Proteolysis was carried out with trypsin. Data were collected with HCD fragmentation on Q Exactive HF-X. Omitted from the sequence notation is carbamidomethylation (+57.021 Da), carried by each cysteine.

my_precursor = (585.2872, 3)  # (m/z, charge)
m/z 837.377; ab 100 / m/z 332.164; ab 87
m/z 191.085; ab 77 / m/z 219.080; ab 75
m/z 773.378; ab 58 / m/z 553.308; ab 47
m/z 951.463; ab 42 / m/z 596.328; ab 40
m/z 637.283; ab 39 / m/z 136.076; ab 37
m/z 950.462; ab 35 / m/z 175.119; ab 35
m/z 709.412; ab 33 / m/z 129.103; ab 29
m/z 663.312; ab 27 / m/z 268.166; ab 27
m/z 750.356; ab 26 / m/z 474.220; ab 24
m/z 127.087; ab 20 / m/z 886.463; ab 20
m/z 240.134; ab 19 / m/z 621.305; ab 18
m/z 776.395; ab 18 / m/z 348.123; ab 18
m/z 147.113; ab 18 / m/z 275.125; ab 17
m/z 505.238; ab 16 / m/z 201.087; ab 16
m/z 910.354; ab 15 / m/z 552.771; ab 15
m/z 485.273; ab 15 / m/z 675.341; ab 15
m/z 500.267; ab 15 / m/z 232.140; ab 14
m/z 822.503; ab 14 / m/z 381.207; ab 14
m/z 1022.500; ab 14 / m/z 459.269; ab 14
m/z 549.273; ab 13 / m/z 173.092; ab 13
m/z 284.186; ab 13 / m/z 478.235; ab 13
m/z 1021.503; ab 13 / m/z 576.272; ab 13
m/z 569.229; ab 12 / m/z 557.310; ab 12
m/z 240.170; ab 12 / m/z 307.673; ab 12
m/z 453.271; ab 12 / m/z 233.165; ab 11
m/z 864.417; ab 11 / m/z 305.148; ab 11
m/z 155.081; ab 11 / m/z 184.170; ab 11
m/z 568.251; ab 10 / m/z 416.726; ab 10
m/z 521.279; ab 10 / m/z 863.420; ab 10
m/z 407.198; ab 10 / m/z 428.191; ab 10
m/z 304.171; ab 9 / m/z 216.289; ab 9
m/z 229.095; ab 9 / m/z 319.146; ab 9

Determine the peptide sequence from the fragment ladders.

The precursor m/z of 585.2872 at charge 3+ translates to a neutral mass of 1752.840 Da.

y ladder from the C-terminus, baseline water + proton = 19.018:
y1 147.113: +128.095 = K
y3 407.198: +260.085 = a gap that fits E + M (order open)
y4 478.235: +71.037 = A
y5 549.273: +71.038 = A
y6 663.312: +114.039 = N
y7 776.395: +113.083 = L/I
Intact peptide (MH+) less the final y ion: 977.45 = residues left unassigned

From a start of one proton (1.007), the b ions read from the N-terminal end:
b2 275.125: +274.118 = maybe H + H
b4 474.220: +199.095 = a gap that fits A + Q (order open)
b5 637.283: +163.063 = Y
b6 750.356: +113.073 = L/I
b7 864.417: +114.061 = N

Joining the ladders at b 864.417 and y 776.395: 114.04 = N

Reading, N- to C-terminus: (274.118 Da)(199.095 Da)YLNNLNAA(260.085 Da)K (unresolved stretches are given as masses). Leu and Ile weigh the same, so both are written L.

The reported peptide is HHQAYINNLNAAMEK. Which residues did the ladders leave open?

- HH: calculated 274.118, observed 274.118
- QA: calculated 199.096, observed 199.095
- ME: calculated 260.083, observed 260.085
The peptide's calculated mass is 1752.837 Da.

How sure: 0.99
Assignments: {"147.113": "y1", "407.198": "y3", "478.235": "y4", "549.273": "y5", "663.312": "y6", "332.164": "y6(2+)", "776.395": "y7", "275.125": "b2", "474.220": "b4", "637.283": "b5", "319.146": "b5(2+)", "750.356": "b6", "864.417": "b7", "129.103": "y1-H2O", "505.238": "internal YINN", "136.076": "Y immonium"}
Likely interfering peptide: M(ox)AISEEM(ox)LGR (2+, m/z 584.77): y1 175.119, b2 219.080, y2 232.140, y5 621.305, y7 837.377, y8 950.462, y9 1021.503